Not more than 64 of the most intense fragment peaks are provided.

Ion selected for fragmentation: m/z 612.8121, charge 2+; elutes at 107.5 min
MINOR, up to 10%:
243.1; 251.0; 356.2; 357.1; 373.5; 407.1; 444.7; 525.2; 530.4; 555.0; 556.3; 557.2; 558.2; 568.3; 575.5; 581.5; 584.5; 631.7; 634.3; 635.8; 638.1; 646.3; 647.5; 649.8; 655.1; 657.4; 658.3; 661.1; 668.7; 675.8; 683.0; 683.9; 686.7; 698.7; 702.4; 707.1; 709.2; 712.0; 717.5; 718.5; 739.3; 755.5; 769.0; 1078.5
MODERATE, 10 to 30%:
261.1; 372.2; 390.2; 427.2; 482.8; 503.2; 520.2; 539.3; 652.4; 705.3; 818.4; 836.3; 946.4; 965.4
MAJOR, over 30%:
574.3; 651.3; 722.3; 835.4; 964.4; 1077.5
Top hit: DYKLMALELE
How sure: 0.99
Close rivals: none found
Modifications: none
Elemental formula: C55H89N11O18S
Precursor error: -0.9 ppm
Backbone bonds with an ion: 7 of 9
Organism: Schizosaccharomyces pombe
Neutral mass: 1223.610 Da
Residues the ladder does not order: D1-K3
Ions assigned: y2-H2O at 243.1, a2 at 251.0, y2 at 261.1, y3-H2O at 372.2, y3 or b3-NH3 at 390.2, b3 at 407.1, b8++ at 482.8, y4 or b4-NH3 at 503.2, b4 at 520.2, b9++ at 539.3, y5-H2O at 556.3, y5 at 574.3, y5 M+1 at 575.5, b5-NH3 at 634.3, b5 at 651.3, b5 M+1 at 652.4, y6 at 705.3, b6 at 722.3, y7 at 818.4, b7 at 835.4, b7 M+1 at 836.3, y8 or b8-H2O at 946.4, b8 at 964.4, b8 M+1 at 965.4, b9 at 1077.5, b9 M+1 at 1078.5

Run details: Sample source (organism): Schizosaccharomyces pombe OY26. Sample details: strain: oy26; material: whole cell lysate; extract: in-gel digest with AspN. Proteins were subjected to digestion with Asp-N. Spectra were recorded on LTQ Orbitrap Elite using CID fragmentation. Low-resolution MS/MS; allow 0.5 m/z on fragment masses.